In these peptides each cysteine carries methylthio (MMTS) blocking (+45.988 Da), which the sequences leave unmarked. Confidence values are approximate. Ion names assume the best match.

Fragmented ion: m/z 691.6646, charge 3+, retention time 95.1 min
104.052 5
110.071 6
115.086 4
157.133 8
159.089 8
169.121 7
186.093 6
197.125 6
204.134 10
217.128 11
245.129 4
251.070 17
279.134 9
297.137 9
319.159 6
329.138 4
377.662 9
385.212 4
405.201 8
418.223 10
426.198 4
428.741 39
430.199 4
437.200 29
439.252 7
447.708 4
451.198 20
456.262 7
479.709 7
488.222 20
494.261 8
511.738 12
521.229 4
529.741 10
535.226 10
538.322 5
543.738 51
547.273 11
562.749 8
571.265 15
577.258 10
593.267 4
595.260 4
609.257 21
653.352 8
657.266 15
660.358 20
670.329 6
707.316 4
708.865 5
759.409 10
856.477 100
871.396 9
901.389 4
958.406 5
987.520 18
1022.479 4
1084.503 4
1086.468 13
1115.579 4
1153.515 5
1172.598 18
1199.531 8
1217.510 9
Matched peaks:
ion	m/z
y(2)	204.134
y(3)	319.159
y(5)	547.273
y(6)	660.358
y(8)	856.477
y(8)^2+	428.741
y(9)	987.520
y(9)^2+	494.261
y(10)	1115.579
y(11)	1172.598
y(13)^2+	708.865
b(5)	657.266
b(5)^2+	329.138
b(6)^2+	377.662
b(7)	901.389
b(7)^2+	451.198
b(8)	958.406
b(8)^2+	479.709
b(9)	1086.468
b(9)^2+	543.738
b(10)	1217.510
b(10)^2+	609.257
b(12)^2+	707.316
b(5)-64	593.267
b(9)-17^2+	535.226
b(10)-64	1153.515
p-64^3+	670.329
int PF	245.129
int PVLE	439.252
int PVLEV	538.322
int PVLEVD	653.352
imm(M)	104.052
imm(H)	110.071
Proposed peptide: HKDEM(ox)PFGQMPVLEVDGK (prob. 0.99)
Theoretical neutral mass: 2071.9707 Da
Precursor error: +0.6 ppm
Intensity explained: 63%
Backbone bonds with an ion: 10 of 17
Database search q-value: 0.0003
Protein's organism: Heligmosomoides polygyrus
Measured neutral mass: 2071.972 Da
Order not fixed by the main ion series: H1-M5, P11-V12, E14-V15, G17-K18

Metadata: Material from Heligmosomoides polygyrus bakeri was analysed. The study compares the excretory-secretory proteins of Heligmosomoides polygyrus bakeri fourth-stage larvae, males and females, that developed in mice with dextran sulphate sodium-induced colitis or in untreated control mice. Larvae were collected six days after infection, cultured by sex, and their secreted proteins identified by LC-MS/MS. Sample details: material: excretory-secretory products; time: L4 stage (6 days post infection). Protein cleavage by trypsin. The mass spectrometer was LTQ Orbitrap Elite.